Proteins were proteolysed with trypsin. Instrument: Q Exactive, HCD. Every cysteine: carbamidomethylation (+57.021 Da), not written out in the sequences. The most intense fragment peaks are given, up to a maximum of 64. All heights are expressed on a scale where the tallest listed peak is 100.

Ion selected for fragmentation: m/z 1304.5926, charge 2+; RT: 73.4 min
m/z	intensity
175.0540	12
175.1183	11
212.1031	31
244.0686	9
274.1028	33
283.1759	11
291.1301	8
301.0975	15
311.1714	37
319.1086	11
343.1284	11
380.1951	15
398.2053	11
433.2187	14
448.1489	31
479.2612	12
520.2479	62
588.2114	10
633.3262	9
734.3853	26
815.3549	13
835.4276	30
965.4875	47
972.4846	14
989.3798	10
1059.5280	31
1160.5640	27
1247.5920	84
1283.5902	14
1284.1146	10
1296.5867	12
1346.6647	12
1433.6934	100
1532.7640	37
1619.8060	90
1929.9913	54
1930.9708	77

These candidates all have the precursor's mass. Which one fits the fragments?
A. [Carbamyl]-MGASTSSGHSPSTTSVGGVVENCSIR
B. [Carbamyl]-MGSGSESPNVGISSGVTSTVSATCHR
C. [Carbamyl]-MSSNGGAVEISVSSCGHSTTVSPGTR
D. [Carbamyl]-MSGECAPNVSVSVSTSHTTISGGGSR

Candidate D.

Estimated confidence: 85%
Peak labels:
175.12 → y_1
433.22 → y_5
520.25 → y_6
633.33 → y_7
734.39 → y_8
835.43 → y_9
972.48 → y_10
1059.53 → y_11
1160.56 → y_12
1247.59 → y_13
1346.66 → y_14
1433.69 → y_15
1532.76 → y_16
1619.81 → y_17
1929.99 → y_20
965.49 → y_20++
175.05 → b_1
319.11 → b_3
448.15 → b_4
989.38 → b_9
301.10 → b_3-H2O
212.10 → int(PN)
274.10 → int(SGE)
311.17 → int(PNV)
398.21 → int(PNVS)